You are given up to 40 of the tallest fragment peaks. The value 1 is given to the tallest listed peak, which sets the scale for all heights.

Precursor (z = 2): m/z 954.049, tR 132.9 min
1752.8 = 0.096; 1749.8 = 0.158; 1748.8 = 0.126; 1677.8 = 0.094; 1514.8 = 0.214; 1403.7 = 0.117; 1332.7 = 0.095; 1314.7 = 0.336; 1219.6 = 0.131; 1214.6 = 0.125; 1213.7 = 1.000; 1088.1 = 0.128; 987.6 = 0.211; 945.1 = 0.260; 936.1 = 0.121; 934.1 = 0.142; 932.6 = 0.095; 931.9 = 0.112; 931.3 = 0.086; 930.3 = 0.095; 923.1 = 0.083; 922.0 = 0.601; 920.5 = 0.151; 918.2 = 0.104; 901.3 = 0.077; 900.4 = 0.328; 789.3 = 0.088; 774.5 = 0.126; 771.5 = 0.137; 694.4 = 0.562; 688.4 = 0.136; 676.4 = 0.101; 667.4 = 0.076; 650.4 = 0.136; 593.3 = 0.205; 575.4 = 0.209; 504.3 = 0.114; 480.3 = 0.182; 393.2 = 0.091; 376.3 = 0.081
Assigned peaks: 376.3 is y1, 504.3 is y2, 688.4 is y4, 987.6 is y7, 1213.7 is y9, 1314.7 is y10, 1514.8 is y12, 393.2 is b1, 480.3 is b2, 593.3 is b3, 694.4 is b4, 920.5 is b6, 1219.6 is b9, 1332.7 is b10, 667.4 is b10²⁺, 1403.7 is b11, 676.4 is b4-H2O, 575.4 is y3 or b3-H2O, 945.1 is prec-H2O²⁺, 1214.6 is y9 iso1
Top hit: [+229.1629]-YSLTPEGLELAQK[+229.1629]
Match confidence: near certain, 99%
PTMs: a TMT 6/10/11-plex tag on the N-terminus and a TMT 6/10/11-plex tag on K13
Backbone bonds with an ion: 9 of 12
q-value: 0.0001
From protein: Structure-specific endonuclease subunit MUS81 (MUS81, Q96NY9)
Residues: 203-215
Species: Homo sapiens
Neutral mass: 1906.083 Da
Order not shown by the fragments: P5-E6, G7-E9

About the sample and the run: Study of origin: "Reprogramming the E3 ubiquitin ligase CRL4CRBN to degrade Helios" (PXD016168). The biological source of the sample is Homo sapiens. Experimental condition: run type: fraction series; strain: Jurkat; material: cells; health: T-cell acute lymphoblastic leukemia cell line; time: 4 hours; tmt channels: vehicle (DMSO) x3, ALV1 1 µM, ALV2 1 µM; fraction: 3. Enzyme: trypsin. Acquired on Orbitrap Fusion Lumos with CID. MS2 resolution: low (0.5 m/z tolerance).